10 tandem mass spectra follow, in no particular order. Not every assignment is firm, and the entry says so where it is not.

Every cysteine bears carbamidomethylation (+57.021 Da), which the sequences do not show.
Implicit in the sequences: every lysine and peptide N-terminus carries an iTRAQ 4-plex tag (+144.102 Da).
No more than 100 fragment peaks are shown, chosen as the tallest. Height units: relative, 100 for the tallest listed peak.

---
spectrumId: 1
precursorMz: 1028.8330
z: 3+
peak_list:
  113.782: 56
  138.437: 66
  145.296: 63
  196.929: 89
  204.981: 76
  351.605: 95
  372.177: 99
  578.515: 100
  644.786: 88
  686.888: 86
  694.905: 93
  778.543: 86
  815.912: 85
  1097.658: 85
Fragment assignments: nothing assigned
Likeliest peptide: no confident match

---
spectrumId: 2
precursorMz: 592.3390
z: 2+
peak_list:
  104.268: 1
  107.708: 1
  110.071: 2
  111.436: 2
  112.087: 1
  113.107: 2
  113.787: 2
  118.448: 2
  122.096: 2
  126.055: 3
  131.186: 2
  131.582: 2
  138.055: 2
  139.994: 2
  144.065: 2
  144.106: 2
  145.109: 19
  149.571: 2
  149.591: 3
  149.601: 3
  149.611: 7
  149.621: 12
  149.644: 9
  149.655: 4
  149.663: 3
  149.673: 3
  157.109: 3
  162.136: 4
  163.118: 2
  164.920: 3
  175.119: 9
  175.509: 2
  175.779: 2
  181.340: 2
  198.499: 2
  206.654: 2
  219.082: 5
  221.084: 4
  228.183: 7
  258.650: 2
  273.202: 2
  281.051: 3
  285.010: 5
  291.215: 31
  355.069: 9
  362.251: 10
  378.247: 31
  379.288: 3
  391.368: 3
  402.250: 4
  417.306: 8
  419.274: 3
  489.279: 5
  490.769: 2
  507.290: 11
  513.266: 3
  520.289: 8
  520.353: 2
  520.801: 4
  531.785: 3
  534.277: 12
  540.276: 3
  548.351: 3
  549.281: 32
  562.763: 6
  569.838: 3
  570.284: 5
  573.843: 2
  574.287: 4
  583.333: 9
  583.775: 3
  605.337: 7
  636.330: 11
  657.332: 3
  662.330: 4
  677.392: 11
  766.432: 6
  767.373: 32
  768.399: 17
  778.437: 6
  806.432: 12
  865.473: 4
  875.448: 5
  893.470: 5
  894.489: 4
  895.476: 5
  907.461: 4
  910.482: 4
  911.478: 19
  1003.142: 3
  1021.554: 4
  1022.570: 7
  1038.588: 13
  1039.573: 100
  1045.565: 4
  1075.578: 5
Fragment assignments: nothing assigned
Likeliest peptide: unidentified

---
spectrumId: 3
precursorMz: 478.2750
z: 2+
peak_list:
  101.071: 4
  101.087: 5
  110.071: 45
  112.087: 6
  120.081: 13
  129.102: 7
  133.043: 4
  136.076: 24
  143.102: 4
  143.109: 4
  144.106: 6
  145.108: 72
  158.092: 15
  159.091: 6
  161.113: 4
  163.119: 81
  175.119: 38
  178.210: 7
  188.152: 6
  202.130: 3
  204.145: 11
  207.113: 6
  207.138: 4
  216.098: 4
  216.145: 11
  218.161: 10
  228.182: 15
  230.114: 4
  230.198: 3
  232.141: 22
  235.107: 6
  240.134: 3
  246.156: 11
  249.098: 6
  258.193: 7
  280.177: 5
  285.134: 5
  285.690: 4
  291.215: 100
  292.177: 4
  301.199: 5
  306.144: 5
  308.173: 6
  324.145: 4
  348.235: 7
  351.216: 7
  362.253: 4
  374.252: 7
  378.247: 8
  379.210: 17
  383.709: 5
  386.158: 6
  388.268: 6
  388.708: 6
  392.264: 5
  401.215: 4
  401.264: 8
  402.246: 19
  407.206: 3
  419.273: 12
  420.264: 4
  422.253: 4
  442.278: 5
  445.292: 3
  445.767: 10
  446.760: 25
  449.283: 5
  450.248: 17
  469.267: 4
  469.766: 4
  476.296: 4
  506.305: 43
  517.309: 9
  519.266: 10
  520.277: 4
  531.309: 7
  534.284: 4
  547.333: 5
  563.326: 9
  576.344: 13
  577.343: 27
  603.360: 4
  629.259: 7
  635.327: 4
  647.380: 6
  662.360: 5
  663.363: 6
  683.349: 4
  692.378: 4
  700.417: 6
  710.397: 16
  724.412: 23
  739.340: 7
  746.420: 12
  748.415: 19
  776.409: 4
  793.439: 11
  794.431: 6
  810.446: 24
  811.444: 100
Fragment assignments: 291.215 [y1+ +K]; 392.264 [y2+ +T]; 449.283 [y3+ +G]; 506.305 [y4+ +G]; 563.326 [y5+ +G]; 710.397 [y6+ +F]; 246.156 [b1+ +T]; 450.248 [b3+ +FG]; 374.252 [y2-H2O+]; 692.378 [y6-H2O+]; 218.161 [a1+]; 422.253 [a3+]; 469.267 [prec-H2O++]; 469.766 [prec-NH3++]; 216.098 [internal GGT]; 120.081 [immonium F]; 145.108 [intact tag]
Likeliest peptide: TFGGGTK 85%
Theoretical neutral mass: 954.5378 Da
Mass error: -2.5 ppm
Share of listed intensity explained: 27%

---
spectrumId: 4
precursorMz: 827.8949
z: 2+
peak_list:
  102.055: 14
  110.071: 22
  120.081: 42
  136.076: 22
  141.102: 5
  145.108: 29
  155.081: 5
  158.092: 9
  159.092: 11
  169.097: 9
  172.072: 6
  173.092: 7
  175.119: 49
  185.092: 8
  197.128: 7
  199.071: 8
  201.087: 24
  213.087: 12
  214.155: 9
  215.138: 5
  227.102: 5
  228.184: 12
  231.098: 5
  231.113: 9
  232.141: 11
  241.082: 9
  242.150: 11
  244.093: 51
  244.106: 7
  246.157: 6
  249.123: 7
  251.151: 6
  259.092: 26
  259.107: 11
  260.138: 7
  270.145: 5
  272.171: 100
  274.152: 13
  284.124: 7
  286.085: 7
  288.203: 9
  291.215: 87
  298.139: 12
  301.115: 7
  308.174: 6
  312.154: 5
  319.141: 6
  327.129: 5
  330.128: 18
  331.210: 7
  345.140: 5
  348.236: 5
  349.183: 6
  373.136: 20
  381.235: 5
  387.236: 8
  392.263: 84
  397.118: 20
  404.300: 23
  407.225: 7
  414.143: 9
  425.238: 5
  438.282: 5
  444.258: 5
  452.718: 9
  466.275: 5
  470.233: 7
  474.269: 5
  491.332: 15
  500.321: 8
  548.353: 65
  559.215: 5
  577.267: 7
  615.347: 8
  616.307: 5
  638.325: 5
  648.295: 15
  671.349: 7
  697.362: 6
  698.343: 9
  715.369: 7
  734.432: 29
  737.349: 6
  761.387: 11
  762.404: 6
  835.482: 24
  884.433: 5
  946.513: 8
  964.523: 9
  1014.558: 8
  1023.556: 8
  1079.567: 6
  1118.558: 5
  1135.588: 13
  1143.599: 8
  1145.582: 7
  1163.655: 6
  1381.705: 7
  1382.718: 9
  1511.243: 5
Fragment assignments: nothing assigned
Likeliest peptide: unassigned

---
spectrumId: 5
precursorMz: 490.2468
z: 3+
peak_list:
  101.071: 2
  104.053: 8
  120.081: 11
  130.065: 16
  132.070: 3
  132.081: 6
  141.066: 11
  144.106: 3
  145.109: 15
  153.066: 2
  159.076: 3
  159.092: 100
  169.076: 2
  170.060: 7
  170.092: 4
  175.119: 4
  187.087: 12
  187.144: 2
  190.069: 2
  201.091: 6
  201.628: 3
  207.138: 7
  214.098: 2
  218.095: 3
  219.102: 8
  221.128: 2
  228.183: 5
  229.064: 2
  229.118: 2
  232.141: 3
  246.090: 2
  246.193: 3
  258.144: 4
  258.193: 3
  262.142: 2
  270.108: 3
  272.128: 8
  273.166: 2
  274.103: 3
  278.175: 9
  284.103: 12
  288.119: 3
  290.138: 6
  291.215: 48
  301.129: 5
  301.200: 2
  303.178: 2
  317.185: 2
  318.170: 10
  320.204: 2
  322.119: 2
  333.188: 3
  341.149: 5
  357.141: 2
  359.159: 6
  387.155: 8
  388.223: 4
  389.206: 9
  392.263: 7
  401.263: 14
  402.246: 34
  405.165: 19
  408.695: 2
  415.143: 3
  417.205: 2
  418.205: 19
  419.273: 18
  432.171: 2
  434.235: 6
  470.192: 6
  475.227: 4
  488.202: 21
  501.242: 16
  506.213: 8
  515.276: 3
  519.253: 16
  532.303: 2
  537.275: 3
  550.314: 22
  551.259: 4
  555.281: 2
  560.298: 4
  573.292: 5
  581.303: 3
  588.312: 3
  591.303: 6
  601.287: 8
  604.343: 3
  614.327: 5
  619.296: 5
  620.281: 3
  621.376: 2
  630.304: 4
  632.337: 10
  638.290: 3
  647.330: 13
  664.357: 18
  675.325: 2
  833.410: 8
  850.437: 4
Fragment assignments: nothing assigned
Likeliest peptide: unassigned

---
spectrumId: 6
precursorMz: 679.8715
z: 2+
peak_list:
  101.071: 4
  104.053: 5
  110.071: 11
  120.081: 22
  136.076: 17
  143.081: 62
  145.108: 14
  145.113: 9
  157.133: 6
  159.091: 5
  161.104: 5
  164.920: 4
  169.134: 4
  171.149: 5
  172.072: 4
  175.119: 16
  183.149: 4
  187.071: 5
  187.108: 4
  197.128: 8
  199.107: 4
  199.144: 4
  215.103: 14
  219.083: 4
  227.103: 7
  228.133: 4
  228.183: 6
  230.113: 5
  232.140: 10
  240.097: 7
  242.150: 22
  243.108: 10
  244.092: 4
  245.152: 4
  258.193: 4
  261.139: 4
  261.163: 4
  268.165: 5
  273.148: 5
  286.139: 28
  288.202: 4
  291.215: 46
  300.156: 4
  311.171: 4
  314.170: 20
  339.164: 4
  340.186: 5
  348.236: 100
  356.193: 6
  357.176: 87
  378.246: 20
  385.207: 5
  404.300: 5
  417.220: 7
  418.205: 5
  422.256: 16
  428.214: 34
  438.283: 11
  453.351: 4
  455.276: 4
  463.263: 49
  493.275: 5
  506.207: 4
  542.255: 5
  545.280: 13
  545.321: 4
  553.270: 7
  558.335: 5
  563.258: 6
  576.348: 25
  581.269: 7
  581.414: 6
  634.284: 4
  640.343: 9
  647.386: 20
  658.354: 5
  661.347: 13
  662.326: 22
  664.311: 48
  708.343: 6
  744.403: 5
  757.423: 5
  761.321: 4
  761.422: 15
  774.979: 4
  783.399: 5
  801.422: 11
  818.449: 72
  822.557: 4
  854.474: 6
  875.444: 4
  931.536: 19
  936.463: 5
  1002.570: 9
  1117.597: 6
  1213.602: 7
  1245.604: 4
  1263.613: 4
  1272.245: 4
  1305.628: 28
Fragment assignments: nothing assigned
Likeliest peptide: not identified

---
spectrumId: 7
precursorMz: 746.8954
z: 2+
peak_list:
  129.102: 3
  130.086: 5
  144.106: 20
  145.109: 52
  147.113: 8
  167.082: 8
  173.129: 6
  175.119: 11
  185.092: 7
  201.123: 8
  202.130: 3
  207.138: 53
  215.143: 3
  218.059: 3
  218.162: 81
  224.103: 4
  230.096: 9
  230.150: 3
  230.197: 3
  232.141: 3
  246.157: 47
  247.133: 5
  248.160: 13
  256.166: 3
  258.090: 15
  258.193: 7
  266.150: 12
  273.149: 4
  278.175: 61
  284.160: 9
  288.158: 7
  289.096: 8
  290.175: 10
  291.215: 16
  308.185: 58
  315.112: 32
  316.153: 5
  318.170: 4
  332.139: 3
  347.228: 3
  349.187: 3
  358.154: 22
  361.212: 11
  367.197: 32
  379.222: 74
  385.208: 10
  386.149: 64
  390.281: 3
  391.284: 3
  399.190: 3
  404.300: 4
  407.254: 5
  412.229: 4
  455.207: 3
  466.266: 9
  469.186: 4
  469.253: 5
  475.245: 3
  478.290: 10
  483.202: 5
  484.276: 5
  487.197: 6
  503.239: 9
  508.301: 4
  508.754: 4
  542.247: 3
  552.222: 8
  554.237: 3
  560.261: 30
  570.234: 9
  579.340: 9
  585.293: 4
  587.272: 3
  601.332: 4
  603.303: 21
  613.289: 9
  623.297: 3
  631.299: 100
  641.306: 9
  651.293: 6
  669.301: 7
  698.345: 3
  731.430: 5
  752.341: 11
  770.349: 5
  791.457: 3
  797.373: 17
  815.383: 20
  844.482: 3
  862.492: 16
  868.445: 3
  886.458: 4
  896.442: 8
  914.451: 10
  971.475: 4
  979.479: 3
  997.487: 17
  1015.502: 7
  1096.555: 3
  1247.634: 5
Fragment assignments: nothing assigned
Likeliest peptide: unidentified

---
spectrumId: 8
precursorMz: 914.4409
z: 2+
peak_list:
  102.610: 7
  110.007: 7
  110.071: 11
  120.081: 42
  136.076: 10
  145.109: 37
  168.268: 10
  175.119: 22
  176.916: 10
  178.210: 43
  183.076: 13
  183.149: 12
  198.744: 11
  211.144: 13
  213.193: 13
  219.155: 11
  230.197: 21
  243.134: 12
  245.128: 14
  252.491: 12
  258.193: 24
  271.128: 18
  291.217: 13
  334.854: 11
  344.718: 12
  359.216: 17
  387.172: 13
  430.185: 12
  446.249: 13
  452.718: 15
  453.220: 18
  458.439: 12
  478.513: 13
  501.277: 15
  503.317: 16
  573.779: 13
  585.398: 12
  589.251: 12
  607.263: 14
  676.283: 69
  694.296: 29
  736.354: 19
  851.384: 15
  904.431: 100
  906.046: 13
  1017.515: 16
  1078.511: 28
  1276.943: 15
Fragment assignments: nothing assigned
Likeliest peptide: no peptide assigned

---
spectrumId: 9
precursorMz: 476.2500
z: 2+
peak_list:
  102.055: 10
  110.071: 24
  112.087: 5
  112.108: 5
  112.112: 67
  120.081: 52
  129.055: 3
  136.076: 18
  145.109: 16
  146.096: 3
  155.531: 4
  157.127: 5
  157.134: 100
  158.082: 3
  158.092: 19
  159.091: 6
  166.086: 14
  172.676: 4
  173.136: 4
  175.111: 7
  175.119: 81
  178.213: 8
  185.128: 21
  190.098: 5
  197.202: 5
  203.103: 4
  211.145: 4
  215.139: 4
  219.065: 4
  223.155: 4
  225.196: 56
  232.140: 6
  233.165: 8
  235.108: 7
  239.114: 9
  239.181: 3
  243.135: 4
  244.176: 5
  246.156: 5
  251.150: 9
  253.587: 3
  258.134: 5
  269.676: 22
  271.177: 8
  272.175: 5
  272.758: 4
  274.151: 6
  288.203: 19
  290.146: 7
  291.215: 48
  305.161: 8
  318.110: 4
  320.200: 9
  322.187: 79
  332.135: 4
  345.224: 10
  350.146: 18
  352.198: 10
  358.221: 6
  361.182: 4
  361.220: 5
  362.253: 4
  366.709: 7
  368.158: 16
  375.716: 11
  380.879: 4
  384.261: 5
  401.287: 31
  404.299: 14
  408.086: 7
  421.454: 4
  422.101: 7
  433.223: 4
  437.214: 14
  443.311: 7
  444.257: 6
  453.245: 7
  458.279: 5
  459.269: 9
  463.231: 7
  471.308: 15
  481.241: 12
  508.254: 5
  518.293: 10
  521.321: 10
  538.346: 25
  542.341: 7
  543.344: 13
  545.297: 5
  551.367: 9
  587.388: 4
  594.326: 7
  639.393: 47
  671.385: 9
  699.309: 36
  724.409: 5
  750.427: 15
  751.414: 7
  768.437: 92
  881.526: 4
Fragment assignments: nothing assigned
Likeliest peptide: unassigned

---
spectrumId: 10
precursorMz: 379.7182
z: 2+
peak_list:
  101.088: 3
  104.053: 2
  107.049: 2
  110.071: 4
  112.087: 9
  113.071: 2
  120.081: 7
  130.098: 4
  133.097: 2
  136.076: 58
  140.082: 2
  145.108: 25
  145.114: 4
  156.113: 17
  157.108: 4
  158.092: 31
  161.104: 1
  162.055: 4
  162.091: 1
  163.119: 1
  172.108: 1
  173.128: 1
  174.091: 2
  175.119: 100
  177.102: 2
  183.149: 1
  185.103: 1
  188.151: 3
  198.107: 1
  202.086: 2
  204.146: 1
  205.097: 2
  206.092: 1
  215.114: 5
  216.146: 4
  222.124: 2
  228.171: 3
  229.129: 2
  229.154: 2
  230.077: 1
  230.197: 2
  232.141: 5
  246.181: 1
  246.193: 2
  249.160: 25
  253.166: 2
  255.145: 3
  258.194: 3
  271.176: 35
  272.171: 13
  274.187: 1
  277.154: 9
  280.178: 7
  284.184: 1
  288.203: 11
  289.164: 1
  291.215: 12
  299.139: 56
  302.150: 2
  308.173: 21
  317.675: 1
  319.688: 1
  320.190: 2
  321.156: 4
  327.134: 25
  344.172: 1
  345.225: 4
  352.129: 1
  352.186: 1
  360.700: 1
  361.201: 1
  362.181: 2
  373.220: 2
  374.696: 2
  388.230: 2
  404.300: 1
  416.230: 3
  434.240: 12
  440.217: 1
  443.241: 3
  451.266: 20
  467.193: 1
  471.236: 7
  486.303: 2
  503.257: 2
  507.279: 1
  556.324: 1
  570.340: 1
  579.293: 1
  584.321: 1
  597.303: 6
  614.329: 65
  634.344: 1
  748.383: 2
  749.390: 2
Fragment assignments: nothing assigned
Likeliest peptide: no confident match

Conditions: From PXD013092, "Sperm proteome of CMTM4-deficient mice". Sample from Mus musculus. Proteins were digested with trypsin. MS used: Q Exactive.